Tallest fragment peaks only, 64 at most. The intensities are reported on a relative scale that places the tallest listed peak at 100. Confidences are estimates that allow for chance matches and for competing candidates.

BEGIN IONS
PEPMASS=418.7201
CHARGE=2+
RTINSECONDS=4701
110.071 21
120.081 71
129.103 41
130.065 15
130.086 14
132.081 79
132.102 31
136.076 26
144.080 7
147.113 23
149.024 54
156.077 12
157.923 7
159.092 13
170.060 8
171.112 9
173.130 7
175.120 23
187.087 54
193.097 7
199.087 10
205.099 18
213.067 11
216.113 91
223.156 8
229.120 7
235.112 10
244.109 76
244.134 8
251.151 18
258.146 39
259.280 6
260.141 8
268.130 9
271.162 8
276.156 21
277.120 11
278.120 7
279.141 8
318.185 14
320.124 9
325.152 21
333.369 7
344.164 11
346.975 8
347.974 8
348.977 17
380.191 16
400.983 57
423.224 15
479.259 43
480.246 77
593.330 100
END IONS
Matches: {"GWLGFEK": 0.99}
Modified residues: none; Molecular formula: C41H57N9O10; Share of listed intensity explained: 48%; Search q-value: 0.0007; Protein match: Superoxide dismutase (sod2, Q6P980); Observed mass: 835.426 Da; Residues whose order the peaks leave open: G1-W2
Identified fragments:
y1	147.113
y2	276.156
y3	423.224
y4	480.246
y5	593.330
b2	244.109
y1-H2O	129.103
y1-NH3	130.086
y2-H2O	258.146
a2	216.113
LG internal	171.112
GF internal	205.099
FE internal	277.120
F immonium	120.081
W immonium	159.092

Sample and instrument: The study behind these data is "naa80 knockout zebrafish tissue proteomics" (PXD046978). The sample originates from Danio rerio. Experimental condition: material: gut; genotype: wild type. The peptides come from proteins digested with trypsin. Data were collected with HCD fragmentation on Orbitrap Exploris 480.